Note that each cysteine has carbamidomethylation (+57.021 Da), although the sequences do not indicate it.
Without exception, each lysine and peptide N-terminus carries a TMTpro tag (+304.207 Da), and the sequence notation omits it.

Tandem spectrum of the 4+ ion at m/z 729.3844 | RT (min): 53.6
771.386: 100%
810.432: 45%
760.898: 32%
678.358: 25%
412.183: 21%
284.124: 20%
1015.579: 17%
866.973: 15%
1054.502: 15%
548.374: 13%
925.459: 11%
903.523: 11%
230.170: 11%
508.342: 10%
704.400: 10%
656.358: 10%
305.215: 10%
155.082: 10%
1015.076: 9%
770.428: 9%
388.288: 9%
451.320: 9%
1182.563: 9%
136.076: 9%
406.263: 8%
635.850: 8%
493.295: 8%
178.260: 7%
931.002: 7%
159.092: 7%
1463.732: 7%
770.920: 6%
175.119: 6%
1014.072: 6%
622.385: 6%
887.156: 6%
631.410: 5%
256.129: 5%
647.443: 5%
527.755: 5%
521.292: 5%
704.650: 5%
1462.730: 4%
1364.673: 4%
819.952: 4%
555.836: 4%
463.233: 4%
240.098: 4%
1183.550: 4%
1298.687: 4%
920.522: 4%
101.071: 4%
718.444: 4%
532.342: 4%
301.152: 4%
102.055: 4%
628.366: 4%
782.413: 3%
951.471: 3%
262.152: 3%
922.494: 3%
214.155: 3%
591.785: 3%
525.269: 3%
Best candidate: TSYDPGEQIVYSCKPGYVSR [fairly confident]
Modifications: only the fixed ones
Calculated monoisotopic mass: 2913.4828 Da
Mass error: +8.8 ppm
Matched intensity: 62%
Cleavages seen: 14 of 19
Interpreted peaks: immonium Q at 101.071, immonium E at 102.055, immonium Y at 136.076, int(PG) at 155.082, y1 at 175.119, y2 at 262.152, int(PGE) at 284.124, whole tag at 305.215, b1 at 406.263, int(PGEQ) at 412.183, b2 at 493.295, int(PGEQI) at 525.269, y7^2 at 555.836, a3 at 628.366, y8^2 at 635.850, b3 at 656.358, y6 at 678.358, y10^2 at 760.898, b4 at 771.386, y11^2 at 810.432, y12^2 at 866.973, y13-NH3^2 at 922.494, b6 at 925.459, y13^2 at 931.002, b7 at 1054.502, b8 at 1182.563
Probable second peptide in the scan: INVSGQWEGECNGK/3 at m/z 729.38, with y1 at 451.320, y2 at 508.342, b2 at 532.342, y3 at 622.385, b3 at 631.410, b4 at 718.444, y4 at 782.413, b6 at 903.523

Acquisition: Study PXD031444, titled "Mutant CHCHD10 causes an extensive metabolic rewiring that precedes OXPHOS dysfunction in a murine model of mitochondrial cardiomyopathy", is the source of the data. Species sampled: Mus musculus. Experimental condition: material: heart. Cleavage enzyme: trypsin. Data were collected with HCD fragmentation on Orbitrap Fusion Lumos.